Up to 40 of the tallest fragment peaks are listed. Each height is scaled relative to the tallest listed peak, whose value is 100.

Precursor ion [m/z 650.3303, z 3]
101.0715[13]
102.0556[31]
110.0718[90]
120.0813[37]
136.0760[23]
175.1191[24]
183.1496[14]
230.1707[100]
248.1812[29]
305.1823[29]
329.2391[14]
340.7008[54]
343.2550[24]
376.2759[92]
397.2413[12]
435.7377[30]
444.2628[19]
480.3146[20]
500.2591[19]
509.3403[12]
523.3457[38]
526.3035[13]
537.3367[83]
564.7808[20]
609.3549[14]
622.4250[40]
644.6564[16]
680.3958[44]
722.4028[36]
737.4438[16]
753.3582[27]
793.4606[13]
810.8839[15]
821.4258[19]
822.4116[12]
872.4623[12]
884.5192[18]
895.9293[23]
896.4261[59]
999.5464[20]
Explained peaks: 376.2759 (y1+ +K[TMT6plex]), 500.2591 (y6++), 564.7808 (y7++ +E), 753.3582 (y10++ +FTE), 329.2391 (b1+ +[TMT6plex]-V), 444.2628 (b2+ +D), 821.4258 (b5+ +FTE), 644.6564 (precursor-NH3+++), 102.0556 (immonium E), 120.0813 (immonium F), 230.1707 (tag ion)
Best hit: [TMT6plex]-VDFTEEEINNMK[TMT6plex] and a sodium ion in place of a proton (+21.982 Da), position not fixed by the fragments
Assignment confidence: less likely
Observed mass: 1947.969 Da

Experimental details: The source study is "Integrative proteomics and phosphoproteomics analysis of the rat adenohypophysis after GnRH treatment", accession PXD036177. Organism(s): Rattus norvegicus. The sample: material: adenohypophysis; multiplexed conditions: negative control and GnRH (gonadorelin) treated. Protease used: trypsin. Measured on Q Exactive HF (HCD).